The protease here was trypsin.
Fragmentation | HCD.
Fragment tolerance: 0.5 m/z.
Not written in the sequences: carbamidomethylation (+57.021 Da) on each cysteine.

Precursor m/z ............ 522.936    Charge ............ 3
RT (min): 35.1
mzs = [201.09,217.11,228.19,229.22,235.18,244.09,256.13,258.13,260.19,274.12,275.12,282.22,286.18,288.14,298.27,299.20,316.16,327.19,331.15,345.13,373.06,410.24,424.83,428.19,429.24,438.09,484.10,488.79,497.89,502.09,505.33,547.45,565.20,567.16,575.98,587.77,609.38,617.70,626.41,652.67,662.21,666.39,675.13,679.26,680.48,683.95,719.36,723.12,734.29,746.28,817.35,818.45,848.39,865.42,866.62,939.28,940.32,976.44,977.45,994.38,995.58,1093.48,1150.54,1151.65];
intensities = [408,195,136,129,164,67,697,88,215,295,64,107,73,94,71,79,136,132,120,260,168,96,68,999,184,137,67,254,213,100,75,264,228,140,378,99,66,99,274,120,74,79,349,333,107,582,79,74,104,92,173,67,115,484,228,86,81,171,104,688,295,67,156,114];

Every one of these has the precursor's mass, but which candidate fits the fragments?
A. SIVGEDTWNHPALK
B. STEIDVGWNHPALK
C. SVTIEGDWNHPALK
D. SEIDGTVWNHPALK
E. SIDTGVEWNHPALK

Option E: SIDTGVEWNHPALK. b and y ion matches: 9 for A, 6 for B, 8 for C, 8 for D and 16 for E.

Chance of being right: 99%
Identified fragments: 260.19 -> y2 | 331.15 -> y3 | 428.19 -> y4 | 565.20 -> y5 | 679.26 -> y6 | 865.42 -> y7 | 994.38 -> y8 | 497.89 -> y8++ | 1093.48 -> y9 | 547.45 -> y9++ | 1150.54 -> y10 | 575.98 -> y10++ | 626.41 -> y11++ | 683.95 -> y12++ | 201.09 -> b2 | 316.16 -> b3 | 410.24 -> y4-H2O | 662.21 -> y6-NH3 | 848.39 -> y7-NH3 | 976.44 -> y8-H2O | 488.79 -> y8-H2O++ | 288.14 -> a3 | 429.24 -> y4 M+1 | 977.45 -> y8-H2O M+1 | 995.58 -> y8 M+1 | 1151.65 -> y10 M+1